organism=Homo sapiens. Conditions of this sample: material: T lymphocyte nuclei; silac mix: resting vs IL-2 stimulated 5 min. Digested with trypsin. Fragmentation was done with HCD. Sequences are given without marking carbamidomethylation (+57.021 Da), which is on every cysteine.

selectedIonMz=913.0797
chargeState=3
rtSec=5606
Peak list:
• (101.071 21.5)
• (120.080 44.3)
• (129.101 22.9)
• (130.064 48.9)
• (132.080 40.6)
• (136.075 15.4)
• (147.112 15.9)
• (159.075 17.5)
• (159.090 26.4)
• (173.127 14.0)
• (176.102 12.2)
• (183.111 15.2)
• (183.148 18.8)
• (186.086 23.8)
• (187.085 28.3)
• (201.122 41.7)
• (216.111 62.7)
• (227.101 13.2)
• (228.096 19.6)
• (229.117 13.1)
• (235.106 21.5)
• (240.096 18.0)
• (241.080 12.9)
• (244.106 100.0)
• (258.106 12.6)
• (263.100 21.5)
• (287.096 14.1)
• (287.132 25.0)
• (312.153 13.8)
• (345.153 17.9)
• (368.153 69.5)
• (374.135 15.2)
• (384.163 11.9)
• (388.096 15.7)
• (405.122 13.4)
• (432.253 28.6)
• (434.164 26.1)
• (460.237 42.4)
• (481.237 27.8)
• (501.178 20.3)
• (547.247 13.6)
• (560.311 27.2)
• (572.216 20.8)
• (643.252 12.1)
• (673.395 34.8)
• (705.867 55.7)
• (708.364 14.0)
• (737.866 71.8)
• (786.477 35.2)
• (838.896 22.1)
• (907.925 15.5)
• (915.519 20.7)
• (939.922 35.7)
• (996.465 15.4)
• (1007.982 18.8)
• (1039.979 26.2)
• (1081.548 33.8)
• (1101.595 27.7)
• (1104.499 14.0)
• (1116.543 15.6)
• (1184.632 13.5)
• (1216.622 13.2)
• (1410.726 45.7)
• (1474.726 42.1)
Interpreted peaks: 147.112: y1 +K; 432.253: y3 +RE; 560.311: y4 +Q; 673.395: y5 +L; 786.477: y6 +L; 915.519: y7 +E; 1101.595: y8 +W; 1474.726: y11 +PEM[+15.9949]; 737.866: y11++; 838.896: y13++ +SD; 939.922: y15++ +SD; 996.465: y16++ +L; 1039.979: y17++ +S; 1104.499: y18++ +E; 244.106: b2 +GW; 345.153: b3 +T; 129.101: y1-H2O; 1184.632: y9-CH4SO; 1410.726: y11-CH4SO; 705.867: y11-CH4SO++; 907.925: y15-CH4SO++; 1007.982: y17-CH4SO++; 384.163: b4-H2O; 216.111: a2; 287.132: int(TGQ); 374.135: int(PEM[+15.9949]); 405.122: int(SDSD); 101.071: Q immonium; 159.090: W immonium
Possible sequences: {"GWTGQESLSDSDPEM[+15.9949]WELLQREK": "90%"}
Precursor mass error: -6.0 ppm
Source protein: Serine hydroxymethyltransferase, mitochondrial (SHMT2, P34897)